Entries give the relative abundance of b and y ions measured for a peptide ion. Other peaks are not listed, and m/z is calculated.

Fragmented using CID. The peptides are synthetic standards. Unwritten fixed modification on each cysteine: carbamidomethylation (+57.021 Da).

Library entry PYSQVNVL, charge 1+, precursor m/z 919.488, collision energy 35
348.155 <3>(b3) 476.214 <13>(b4)
575.282 <23>(b5) 659.372 <3>(y6)
689.325 <14>(b6) 788.394 <100>(b7)

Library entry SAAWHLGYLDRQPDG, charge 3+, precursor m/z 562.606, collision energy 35
230.114 <3>(b3) 288.119 <13>(y3)
344.156 <1>(y6(2+)) 362.182 <3>(b7(2+))
400.698 <13>(y7(2+)) 416.193 <5>(b4)
443.714 <11>(b8(2+)) 482.230 <5>(y8(2+))
500.256 <28>(b9(2+)) 510.741 <13>(y9(2+))
553.252 <11>(b5) 572.279 <6>(y5)
635.820 <10>(b11(2+)) 666.336 <4>(b6)
687.306 <41>(y6) 699.849 <48>(b12(2+))
723.357 <5>(b7) 728.852 <35>(y12(2+))
748.376 <5>(b13(2+)) 764.371 <100>(y13(2+))
800.390 <16>(y7) 805.889 <8>(b14(2+))
886.421 <14>(b8) 963.453 <1>(y8)
999.505 <3>(b9)

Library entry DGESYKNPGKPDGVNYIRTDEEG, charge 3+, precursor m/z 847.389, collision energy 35
302.098 <4>(b3) 334.124 <1>(y3)
353.654 <2>(y6(2+)) 389.130 <7>(b4)
397.669 <6>(b7(2+)) 449.151 <2>(y4)
474.707 <4>(b9(2+)) 538.754 <3>(b10(2+))
550.199 <2>(y5) 552.194 <9>(b5)
587.280 <12>(b11(2+)) 598.283 <1>(y10(2+))
644.794 <42>(b12(2+)) 673.305 <3>(b13(2+))
680.289 <11>(b6) 706.300 <27>(y6)
722.839 <7>(b14(2+)) 732.834 <100>(y13(2+))
779.860 <33>(b15(2+)) 794.332 <52>(b7)
796.881 <15>(y14(2+)) 819.384 <29>(y7)
825.392 <12>(y15(2+)) 861.392 <2>(b16(2+))
873.918 <82>(y16(2+)) 891.384 <2>(b8)
917.934 <4>(b17(2+)) 930.940 <69>(y17(2+))
948.406 <19>(b9) 982.448 <22>(y8)
994.987 <37>(y18(2+)) 995.984 <19>(b18(2+))
1046.508 <8>(b19(2+)) 1076.501 <45>(b10)
1096.491 <45>(y9) 1104.022 <8>(b20(2+))
1120.035 <19>(y20(2+)) 1168.543 <9>(b21(2+))
1173.553 <2>(b11) 1184.556 <4>(y21(2+))
1195.559 <5>(y10) 1252.580 <54>(y11)
1288.580 <2>(b12) 1367.607 <4>(y12)
1444.670 <1>(b14) 1464.660 <49>(y13)

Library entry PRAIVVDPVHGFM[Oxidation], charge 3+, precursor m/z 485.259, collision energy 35
166.053 <6>(y1) 254.161 <1>(b2)
269.179 <11>(b5(2+)) 313.122 <2>(y2)
318.713 <38>(b6(2+)) 352.165 <97>(y6(2+))
370.143 <4>(y3) 376.227 <100>(b7(2+))
409.679 <45>(y7(2+)) 424.753 <3>(b8(2+))
438.282 <15>(b4) 459.213 <36>(y8(2+))
474.287 <2>(b9(2+)) 507.202 <3>(y4)
508.747 <2>(y9(2+)) 537.351 <60>(b5)
542.817 <4>(b10(2+)) 571.327 <2>(b11(2+))
606.270 <5>(y5) 636.419 <34>(b6)
644.862 <31>(b12(2+)) 703.323 <79>(y6)
751.446 <34>(b7) 818.350 <43>(y7)
917.419 <6>(y8)

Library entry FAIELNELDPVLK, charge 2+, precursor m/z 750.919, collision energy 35
219.113 <4>(b2) 260.197 <10>(y2)
332.197 <8>(b3) 359.265 <2>(y3)
456.318 <100>(y4) 461.239 <24>(b4)
520.803 <2>(y9(2+)) 571.345 <71>(y5)
574.324 <22>(b5) 585.324 <2>(y10(2+))
641.866 <32>(y11(2+)) 677.385 <3>(y12(2+))
684.429 <54>(y6) 688.366 <10>(b6)
813.472 <34>(y7) 817.409 <22>(b7)
927.515 <85>(y8) 930.493 <24>(b8)
1040.599 <49>(y9) 1045.520 <60>(b9)
1169.641 <43>(y10) 1241.641 <12>(b11)
1282.725 <7>(y11) 1354.725 <22>(b12)